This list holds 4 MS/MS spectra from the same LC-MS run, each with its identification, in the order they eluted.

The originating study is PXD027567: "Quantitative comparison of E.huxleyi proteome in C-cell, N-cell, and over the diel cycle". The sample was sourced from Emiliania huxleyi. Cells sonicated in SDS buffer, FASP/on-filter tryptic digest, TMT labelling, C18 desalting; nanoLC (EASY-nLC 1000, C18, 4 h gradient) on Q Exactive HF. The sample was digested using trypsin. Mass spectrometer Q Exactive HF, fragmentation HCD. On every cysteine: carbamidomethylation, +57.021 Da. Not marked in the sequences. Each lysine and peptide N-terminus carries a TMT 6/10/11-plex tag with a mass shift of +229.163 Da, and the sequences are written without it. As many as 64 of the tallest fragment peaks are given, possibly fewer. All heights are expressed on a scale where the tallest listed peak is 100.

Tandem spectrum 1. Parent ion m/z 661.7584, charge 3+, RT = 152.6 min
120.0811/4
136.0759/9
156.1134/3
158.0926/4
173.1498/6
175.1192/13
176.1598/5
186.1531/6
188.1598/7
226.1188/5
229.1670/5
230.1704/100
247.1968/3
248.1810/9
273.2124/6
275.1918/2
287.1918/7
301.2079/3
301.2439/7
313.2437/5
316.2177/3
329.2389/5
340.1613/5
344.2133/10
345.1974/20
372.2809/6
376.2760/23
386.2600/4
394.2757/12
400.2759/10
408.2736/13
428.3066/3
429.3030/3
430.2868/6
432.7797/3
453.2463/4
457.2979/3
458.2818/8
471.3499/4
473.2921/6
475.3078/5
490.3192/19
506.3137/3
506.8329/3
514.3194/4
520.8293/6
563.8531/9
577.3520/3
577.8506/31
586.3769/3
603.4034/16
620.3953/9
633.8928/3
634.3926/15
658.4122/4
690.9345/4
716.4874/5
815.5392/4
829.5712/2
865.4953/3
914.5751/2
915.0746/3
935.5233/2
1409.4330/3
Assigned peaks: 376.28: y1 +K, 490.32: y2 +N, 603.40: y3 +I, 716.49: y4 +L, 829.57: y5 +L, 345.20: b1 +D, 458.28: b2 +L, 815.54: b3 +K, 408.27: b3^2, 520.83: b5^2 +PQ, 577.85: b6^2 +N, 634.39: b7^2 +L, 690.93: b8^2 +L, 473.29: y2-NH3, 586.38: y3-NH3, 430.29: a2, 340.16: internal PQN, 453.25: internal PQNL, 230.17: tag ion
Leading candidate: DLKPQNLLINK (confidence 0.99)
Calculated mass: 1982.2497 Da | Share of listed intensity explained: 55% | From protein: Cdc2-like protein serine/threonine kinase (CDKA, R1ECC9) | Protein's organism: Emiliania huxleyi | Measured neutral mass: 1982.253 Da | Order not fixed by the main ion series: P4-Q5

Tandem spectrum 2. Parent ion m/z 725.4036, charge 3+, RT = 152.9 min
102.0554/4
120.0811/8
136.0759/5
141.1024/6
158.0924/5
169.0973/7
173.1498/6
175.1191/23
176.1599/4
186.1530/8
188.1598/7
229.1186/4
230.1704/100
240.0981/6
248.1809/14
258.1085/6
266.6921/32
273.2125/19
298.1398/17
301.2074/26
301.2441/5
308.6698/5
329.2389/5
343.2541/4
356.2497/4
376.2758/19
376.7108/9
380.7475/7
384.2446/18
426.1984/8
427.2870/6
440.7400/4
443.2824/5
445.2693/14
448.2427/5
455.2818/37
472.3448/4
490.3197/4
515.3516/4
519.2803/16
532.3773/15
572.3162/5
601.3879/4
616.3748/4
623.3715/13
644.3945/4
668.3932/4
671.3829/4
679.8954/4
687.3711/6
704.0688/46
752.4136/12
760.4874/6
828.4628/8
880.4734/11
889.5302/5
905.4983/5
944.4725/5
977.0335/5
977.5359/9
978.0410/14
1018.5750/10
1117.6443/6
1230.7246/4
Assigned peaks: 175.12: y1 +R, 532.38: y2 +K, 266.69: y2^2, 760.49: y4 +VE, 380.75: y4^2, 889.53: y5 +E, 445.27: y5^2, 1018.58: y6 +E, 1117.64: y7 +V, 1230.72: y8 +L, 679.90: y9^2 +Q, 828.46: y12^2 +PAE, 301.21: b1 +A, 448.24: b2 +M(ox), 519.28: b3 +A, 687.37: b5 +PA, 944.47: b7 +EQ, 158.09: y1-NH3, 515.35: y2-NH3, 644.39: y3-NH3, 671.38: y9-NH3^2, 384.24: b2-CH4SO, 455.28: b3-CH4SO, 623.37: b5-CH4SO, 752.41: b6-CH4SO, 880.47: b7-CH4SO, 273.21: a1, 704.07: precursor-CH4SO^3, 298.14: internal PAE, 426.20: internal PAEQ, 102.06: Imm-E, 230.17: tag ion
Leading candidate: AM(ox)APAEQLVEEVEKR (confidence 0.99)
Calculated mass: 2173.1818 Da | Share of listed intensity explained: 71% | Measured neutral mass: 2173.189 Da | Order not fixed by the main ion series: P4-A5, V12-E13

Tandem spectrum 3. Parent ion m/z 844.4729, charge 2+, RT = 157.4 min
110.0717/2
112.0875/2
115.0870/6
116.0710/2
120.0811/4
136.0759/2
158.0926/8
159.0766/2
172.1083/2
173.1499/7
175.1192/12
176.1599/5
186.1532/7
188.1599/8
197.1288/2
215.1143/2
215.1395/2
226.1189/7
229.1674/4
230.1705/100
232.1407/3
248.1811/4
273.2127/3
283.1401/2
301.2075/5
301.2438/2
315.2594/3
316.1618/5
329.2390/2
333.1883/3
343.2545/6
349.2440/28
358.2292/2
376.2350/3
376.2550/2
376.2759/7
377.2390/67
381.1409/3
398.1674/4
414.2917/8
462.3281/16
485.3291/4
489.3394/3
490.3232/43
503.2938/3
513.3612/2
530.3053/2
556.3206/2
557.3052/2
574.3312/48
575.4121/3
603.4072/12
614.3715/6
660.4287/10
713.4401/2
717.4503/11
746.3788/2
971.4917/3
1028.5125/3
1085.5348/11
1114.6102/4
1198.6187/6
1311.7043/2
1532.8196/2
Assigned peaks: 175.12: y1 +R, 232.14: y2 +G, 333.19: y3 +T, 503.29: y5 +GL, 574.33: y6 +A, 746.38: y8 +GD, 971.49: y10 +PQ, 1028.51: y11 +G, 1085.53: y12 +G, 1198.62: y13 +I, 1311.70: y14 +I, 377.24: b1 +F, 490.32: b2 +I, 603.41: b3 +I, 660.43: b4 +G, 717.45: b5 +G, 1114.61: b9, 158.09: y1-NH3, 215.11: y2-NH3, 316.16: y3-NH3, 556.32: y6-H2O, 557.31: y6-NH3, 349.24: a1, 462.33: a2, 575.41: a3, 159.08: internal TG, 197.13: internal LT-H2O, 215.14: internal LT, 226.12: internal PQ, 283.14: internal GPQ, 398.17: internal PQGD, 112.09: Imm-R-NH3, 120.08: Imm-F, 230.17: tag ion
Leading candidate: FIIGGPQGDAGLTGR (confidence 0.99)
Calculated mass: 1686.9256 Da | Share of listed intensity explained: 79% | Measured neutral mass: 1686.931 Da | Order not fixed by the main ion series: P6-Q7, G8-D9, G11-L12

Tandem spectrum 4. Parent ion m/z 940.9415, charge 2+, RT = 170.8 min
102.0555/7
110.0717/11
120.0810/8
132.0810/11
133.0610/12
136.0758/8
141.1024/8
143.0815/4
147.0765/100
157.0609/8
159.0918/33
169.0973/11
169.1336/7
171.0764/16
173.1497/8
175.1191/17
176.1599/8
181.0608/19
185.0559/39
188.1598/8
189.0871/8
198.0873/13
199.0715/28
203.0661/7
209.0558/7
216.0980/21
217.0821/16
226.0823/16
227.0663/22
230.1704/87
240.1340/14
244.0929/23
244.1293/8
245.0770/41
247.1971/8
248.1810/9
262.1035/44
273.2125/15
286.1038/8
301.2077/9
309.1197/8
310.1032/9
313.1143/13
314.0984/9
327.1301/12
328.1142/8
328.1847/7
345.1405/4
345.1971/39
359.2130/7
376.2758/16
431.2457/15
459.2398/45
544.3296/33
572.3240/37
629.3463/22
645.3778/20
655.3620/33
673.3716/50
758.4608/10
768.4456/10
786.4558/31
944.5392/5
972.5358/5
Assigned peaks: 147.08: y1 +Q, 262.10: y2 +D, 345.20: b1 +D, 459.24: b2 +N, 572.32: b3 +L, 673.37: b4 +T, 786.46: b5 +L, 972.54: b6 +W, 244.09: y2-H2O, 245.08: y2-NH3, 345.14: y3-H2O, 655.36: b4-H2O, 768.45: b5-H2O, 431.25: a2, 544.33: a3, 645.38: a4, 758.46: a5, 944.54: a6, 171.08: internal TS-H2O, 185.06: internal SD-H2O, 189.09: internal TS, 198.09: internal NT-H2O, 199.07: internal TD-H2O, 203.07: internal SD, 216.10: internal NT, 217.08: internal TD, 102.06: Imm-E, 159.09: Imm-W, 230.17: tag ion
Leading candidate: DNLTLWTSDENTDQ (confidence 0.95)
Calculated mass: 1879.8639 Da | Share of listed intensity explained: 69% | Measured neutral mass: 1879.868 Da | Order not fixed by the main ion series: T7-T12